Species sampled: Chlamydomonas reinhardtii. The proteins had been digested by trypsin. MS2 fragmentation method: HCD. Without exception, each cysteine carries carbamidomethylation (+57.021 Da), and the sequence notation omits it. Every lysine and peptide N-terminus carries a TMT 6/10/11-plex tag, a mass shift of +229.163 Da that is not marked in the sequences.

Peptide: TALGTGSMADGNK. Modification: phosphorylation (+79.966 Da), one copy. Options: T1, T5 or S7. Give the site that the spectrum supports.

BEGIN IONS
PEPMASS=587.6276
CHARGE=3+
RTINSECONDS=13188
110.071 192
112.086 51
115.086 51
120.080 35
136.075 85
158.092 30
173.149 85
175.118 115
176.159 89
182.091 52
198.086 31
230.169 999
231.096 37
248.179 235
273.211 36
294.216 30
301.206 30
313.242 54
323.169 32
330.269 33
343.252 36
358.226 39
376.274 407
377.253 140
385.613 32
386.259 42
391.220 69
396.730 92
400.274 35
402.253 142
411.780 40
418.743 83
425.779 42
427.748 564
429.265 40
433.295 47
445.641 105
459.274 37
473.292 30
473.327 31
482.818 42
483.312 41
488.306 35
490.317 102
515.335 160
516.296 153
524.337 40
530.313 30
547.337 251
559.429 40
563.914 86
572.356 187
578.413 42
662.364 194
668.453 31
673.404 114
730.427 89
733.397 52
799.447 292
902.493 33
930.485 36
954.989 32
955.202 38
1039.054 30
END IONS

Checked against b5 at 673.404 and b6 at 730.427: S7 fits, no fit for T5. The modification must be on S7, not on T1, to fit b2 at 402.253, b3 at 515.335 and b4 at 572.356. The site of modification is S7; the peptide is TALGTGS(+79.97)MADGNK.

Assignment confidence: very strong, 99%
Explained peaks: y1 (376.27); y2 (490.32); y3 (547.34); y4 (662.36); y5 (733.40); b2 (402.25); b3 (515.34); b4 (572.36); b5 (673.40); b6 (730.43); y2-NH3 (473.29); y3-NH3 (530.31); y4-NH3(2+) (323.17); b7-H3PO4 (799.45); b8-H3PO4 (930.49); intact tag (230.17)